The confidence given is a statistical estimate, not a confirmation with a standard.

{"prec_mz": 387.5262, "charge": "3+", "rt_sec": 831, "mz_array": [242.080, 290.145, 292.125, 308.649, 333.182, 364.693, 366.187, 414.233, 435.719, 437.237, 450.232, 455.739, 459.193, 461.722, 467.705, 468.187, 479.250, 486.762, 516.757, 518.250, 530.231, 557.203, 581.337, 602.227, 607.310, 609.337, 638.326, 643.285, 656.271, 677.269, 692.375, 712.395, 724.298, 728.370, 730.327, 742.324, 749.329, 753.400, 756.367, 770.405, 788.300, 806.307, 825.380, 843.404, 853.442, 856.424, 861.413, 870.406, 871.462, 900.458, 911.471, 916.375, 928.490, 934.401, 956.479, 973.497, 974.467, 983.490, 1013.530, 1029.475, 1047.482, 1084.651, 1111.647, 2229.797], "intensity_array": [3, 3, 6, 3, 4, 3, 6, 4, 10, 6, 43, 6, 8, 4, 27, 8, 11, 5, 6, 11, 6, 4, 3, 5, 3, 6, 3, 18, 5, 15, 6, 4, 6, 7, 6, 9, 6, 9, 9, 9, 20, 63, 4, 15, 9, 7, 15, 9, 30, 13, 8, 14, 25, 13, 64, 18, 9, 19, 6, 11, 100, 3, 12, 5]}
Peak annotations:
m/z 292.125: y2
m/z 530.231: y4
m/z 677.269: y5
m/z 806.307: y6
m/z 934.401: y7
m/z 467.705: y7++
m/z 1047.482: y8
m/z 956.479: b8
m/z 788.300: y6-H2O
m/z 870.406: y7-CH4SO
m/z 459.193: y7-NH3++
m/z 983.490: y8-CH4SO
m/z 1029.475: y8-H2O
m/z 928.490: a8
Candidate: ILKEM[+15.9949]THSW (99%)
Mods: oxidation on M5
Formula: C52H81N13O15S
Monoisotopic mass: 1159.5696 Da
Bond coverage: 7 of 8

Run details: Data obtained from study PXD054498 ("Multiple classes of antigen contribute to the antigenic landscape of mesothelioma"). Organism of origin: Homo sapiens. Conditions of this sample: material: pleural effusion cells; clinical group: epithelioid malignant pleural mesothelioma; extract: HLA class I peptides (W6/32 immunoprecipitation). No enzymatic digestion preceded the measurement of these peptides. The data come from Bruker Daltonics timsTOF series.